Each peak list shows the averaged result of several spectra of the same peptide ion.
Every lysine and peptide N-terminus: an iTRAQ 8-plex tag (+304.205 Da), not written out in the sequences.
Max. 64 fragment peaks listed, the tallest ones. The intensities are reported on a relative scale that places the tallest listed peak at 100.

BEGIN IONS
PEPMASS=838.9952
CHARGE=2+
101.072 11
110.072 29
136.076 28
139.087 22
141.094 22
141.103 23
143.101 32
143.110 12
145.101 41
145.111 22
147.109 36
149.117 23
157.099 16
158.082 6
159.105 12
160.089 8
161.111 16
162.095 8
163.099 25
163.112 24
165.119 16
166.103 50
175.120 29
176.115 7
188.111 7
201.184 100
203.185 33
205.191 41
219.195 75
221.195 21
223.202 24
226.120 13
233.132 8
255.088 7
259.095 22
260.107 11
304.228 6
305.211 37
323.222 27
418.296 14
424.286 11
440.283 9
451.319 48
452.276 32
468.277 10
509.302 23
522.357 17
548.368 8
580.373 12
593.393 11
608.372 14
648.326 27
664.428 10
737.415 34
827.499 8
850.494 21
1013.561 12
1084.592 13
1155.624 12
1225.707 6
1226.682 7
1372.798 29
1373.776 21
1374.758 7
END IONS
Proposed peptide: FGVEIYAAAK
Estimated confidence: 99%
Close rivals: -
Mods: only the fixed ones; Elemental formula: C65[13C]14H125N17[15N]2O20; Theoretical neutral mass: 1675.9759 Da; Matched intensity: 26%
Fragment assignments:
136.076 immonium Y
305.211 intact tag
424.286 a1
451.319 y1
452.276 b1
509.302 b2
522.357 y2
580.373 a3
593.393 y3
608.372 b3
664.428 y4
737.415 b4
827.499 y5
850.494 b5
1013.561 b6
1084.592 b7
1155.624 b8
1225.707 y9
1226.682 b9

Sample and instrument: The analysed material came from Escherichia coli. Note that fragmentation was by HCD.